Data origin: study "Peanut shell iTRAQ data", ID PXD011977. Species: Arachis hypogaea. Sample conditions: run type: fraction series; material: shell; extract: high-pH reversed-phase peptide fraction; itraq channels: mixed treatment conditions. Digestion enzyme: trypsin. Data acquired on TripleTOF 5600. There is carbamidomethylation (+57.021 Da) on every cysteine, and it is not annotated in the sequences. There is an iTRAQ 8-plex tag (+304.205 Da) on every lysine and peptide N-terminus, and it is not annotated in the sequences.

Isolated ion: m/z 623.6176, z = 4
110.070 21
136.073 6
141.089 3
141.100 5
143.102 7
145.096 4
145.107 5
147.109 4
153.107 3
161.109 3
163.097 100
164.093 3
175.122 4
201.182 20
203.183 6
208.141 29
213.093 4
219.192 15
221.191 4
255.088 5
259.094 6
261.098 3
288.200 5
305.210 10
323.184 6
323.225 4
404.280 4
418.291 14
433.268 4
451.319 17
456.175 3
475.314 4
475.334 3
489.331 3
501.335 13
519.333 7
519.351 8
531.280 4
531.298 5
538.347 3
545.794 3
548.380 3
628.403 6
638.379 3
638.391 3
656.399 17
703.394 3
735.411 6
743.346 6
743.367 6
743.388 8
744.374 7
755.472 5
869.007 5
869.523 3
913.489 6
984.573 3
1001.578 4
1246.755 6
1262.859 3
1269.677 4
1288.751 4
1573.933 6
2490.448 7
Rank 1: LTHVYTAILKPDNELR, probability 99%
Modified residues: only the fixed ones | Precursor mass error: -0.3 ppm | Explained intensity: 30% | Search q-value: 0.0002 | Stretches of unproven order: T6-I8, L9-K10, P11-D12, N13-E14
Annotation: y1+ at 175.122 | y2+ at 288.200 | y4+ at 531.280 | y6+ at 743.367 | y8+ at 1288.751 | y11+ at 1573.933 | y12++ at 869.007 | b1+ at 418.291 | b2+ at 519.351 | b3+ at 656.399 | b4+ at 755.472 | b14+++ at 735.411 | b2-H2O+ at 501.335 | b3-H2O+ at 638.391 | b6-H2O+ at 1001.578 | a3+ at 628.403 | internal PDNE at 456.175 | imm(H) at 110.070 | imm(Y) at 136.073 | tag ion at 305.210